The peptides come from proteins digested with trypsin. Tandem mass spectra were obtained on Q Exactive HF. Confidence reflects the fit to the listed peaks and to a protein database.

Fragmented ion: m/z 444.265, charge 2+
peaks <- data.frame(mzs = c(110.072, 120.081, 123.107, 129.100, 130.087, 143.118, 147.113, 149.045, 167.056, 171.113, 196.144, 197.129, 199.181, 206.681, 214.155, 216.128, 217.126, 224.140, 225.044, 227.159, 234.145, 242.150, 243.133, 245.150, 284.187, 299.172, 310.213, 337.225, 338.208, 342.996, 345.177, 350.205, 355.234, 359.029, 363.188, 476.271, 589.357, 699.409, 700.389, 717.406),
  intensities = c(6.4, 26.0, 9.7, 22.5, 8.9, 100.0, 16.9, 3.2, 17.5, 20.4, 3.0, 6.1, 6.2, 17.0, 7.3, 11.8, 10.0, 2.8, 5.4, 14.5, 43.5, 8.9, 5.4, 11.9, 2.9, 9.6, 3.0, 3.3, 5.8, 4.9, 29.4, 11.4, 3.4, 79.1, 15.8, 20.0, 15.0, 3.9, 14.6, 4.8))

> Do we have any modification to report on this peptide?
The answer is no.

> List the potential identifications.
GLQLIESK - 0.99

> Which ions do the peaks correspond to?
{"130.087": "y1-NH3", "143.118": "a2", "147.113": "y1", "171.113": "b2", "214.155": "internal-LQ-CO", "234.145": "y2", "242.150": "internal-LQ", "243.133": "internal-IE", "299.172": "b3", "345.177": "y3-H2O", "350.205": "y6-H2O^2+", "355.234": "internal-LQL", "363.188": "y3", "476.271": "y4", "589.357": "y5", "699.409": "y6-H2O", "700.389": "y6-NH3"}

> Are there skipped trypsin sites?
Missed sites: 0.